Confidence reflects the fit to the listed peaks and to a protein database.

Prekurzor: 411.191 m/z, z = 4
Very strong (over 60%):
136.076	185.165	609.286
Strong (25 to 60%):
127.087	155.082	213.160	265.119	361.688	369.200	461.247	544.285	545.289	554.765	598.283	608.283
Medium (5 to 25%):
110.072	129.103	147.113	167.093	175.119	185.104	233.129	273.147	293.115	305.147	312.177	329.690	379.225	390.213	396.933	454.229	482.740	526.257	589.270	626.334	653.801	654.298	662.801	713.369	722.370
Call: GPYESGSGH[+57.0215]SSGLGHR (0.90)
Calculated monoisotopic mass: 1640.7291 Da
Explained intensity: 48%
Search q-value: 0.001
Taxon: Homo sapiens
Neutral mass: 1640.735 Da
Order not fixed by the main ion series: S11-L13
Assigned peaks: 175.119 = y1; 312.177 = y2; 369.200 = y3; 185.104 = y3^2; 626.334 = y6; 713.369 = y7; 454.229 = y8^2; 482.740 = y9^2; 526.257 = y10^2; 554.765 = y11^2; 598.283 = y12^2; 662.801 = y13^2; 396.933 = y15^4; 155.082 = b2; 233.129 = y4-NH3^2; 653.801 = y13-H2O^2; 127.087 = a2; 265.119 = internal-YE-CO; 293.115 = internal-YE; 110.072 = H immonium; 136.076 = Y immonium; 654.298 = y13-H2O^2+i

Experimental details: Sample origin: Homo sapiens. The proteins had been digested by trypsin. Tandem mass spectra were obtained on Q Exactive by means of HCD fragmentation.